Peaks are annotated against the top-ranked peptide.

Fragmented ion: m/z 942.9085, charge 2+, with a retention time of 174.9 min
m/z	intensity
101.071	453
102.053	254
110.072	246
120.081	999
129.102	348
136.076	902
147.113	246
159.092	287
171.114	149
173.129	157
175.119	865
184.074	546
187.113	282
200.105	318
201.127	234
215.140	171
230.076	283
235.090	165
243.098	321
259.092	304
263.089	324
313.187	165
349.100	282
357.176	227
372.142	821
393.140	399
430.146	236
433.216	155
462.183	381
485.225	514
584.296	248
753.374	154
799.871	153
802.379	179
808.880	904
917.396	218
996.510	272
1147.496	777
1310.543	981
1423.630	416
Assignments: 175.119: y1; 802.379: y6; 917.396: y7; 1147.496: y9; 1310.543: y10; 1423.630: y11; 263.089: b2; 462.183: b4; 235.090: a2; 313.187: internal-AQL; 349.100: internal-C(+45.99)AQ; 101.071: imm. Q; 136.076: imm. Y
Peptide matches: {"LC(+45.99)AQLYTEDSVYYDR": "99%"}
Molecular formula: C82H121N19O28S2
Calculated mass: 1883.8070 Da
Precursor error: -2.4 ppm
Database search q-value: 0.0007
Taxon: Gallus gallus
Order not shown by the fragments: L1-C2, A3-Q4, T7-E8, S10-D14

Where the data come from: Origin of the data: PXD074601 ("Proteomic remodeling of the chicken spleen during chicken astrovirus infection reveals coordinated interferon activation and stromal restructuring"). Species sampled: Gallus gallus. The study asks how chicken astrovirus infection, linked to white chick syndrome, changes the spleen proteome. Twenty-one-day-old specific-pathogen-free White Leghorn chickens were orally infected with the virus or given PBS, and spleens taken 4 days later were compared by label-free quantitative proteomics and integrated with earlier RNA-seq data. Experimental condition: strain: specific-pathogen-free White Leghorn; material: spleen; time: 4 days post-infection. Cleaved with trypsin. Data acquired on Q Exactive.